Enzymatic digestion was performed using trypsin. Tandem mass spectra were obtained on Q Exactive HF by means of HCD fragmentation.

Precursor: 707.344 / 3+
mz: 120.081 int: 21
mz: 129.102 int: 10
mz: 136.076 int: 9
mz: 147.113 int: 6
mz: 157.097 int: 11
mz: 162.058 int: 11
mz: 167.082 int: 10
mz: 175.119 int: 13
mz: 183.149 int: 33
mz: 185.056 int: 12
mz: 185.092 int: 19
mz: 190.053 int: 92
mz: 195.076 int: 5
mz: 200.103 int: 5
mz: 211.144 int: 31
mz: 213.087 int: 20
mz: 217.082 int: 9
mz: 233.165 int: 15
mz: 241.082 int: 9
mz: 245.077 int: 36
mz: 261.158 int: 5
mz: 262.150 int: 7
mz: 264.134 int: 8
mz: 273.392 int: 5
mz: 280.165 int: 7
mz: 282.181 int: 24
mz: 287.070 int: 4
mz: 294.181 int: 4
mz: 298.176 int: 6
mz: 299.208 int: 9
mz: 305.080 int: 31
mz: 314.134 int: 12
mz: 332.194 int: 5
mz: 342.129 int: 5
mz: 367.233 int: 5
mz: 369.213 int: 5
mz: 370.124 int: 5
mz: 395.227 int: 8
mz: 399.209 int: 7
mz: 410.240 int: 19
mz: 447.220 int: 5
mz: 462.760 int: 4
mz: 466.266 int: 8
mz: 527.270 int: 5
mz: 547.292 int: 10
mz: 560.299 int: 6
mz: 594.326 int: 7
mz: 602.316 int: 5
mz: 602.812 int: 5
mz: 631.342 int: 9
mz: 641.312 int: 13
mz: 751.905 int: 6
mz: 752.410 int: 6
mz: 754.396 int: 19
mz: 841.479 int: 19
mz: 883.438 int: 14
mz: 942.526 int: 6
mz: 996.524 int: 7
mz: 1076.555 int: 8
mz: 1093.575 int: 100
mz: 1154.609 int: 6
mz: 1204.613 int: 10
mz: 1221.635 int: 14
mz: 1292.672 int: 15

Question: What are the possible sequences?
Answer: (ac)-M(ox)DEPSPLAQPLELNQHSR
Est. probability: 0.99

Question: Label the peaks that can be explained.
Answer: y1 = 175.119 | y2 = 262.150 | y3 = 399.209 | y4 = 527.270 | y5 = 641.312 | y6 = 754.396 | y7 = 883.438 | y8 = 996.524 | y9 = 1093.575 | y9(2+) = 547.292 | y10 = 1221.635 | y11 = 1292.672 | y13(2+) = 751.905 | b1 = 190.053 | b2 = 305.080 | y9-NH3 = 1076.555 | y10-NH3 = 1204.613 | y10-H2O(2+) = 602.316 | y10-NH3(2+) = 602.812 | b2-CH4SO = 241.082 | b2-H2O = 287.070 | b3-CH4SO = 370.124 | a1 = 162.058 | internal PS-CO = 157.097 | internal PS-H2O = 167.082 | internal PL-CO = 183.149 | internal PS = 185.092 | internal AQ = 200.103 | internal PL = 211.144 | internal DE-CO = 217.082 | internal DE = 245.077 | internal SPL-H2O = 280.165 | internal PLA = 282.181 | internal SPL = 298.176 | internal EPS = 314.134 | internal DEP = 342.129 | internal SPLA = 369.213 | internal PSPL = 395.227 | internal PLAQ = 410.240 | internal PSPLA = 466.266 | internal PSPLAQ = 594.326 | y13(2+) M+1 = 752.410
Likely interfering peptide: LFPDTPLALDANK, 2+, precursor 707.88. Ions: y1 = 147.113 | b2 = 261.158 | y3 = 332.194 | y4 = 447.220 | y6 = 631.342 | y8 = 841.479 | y9 = 942.526 | b11 = 1154.609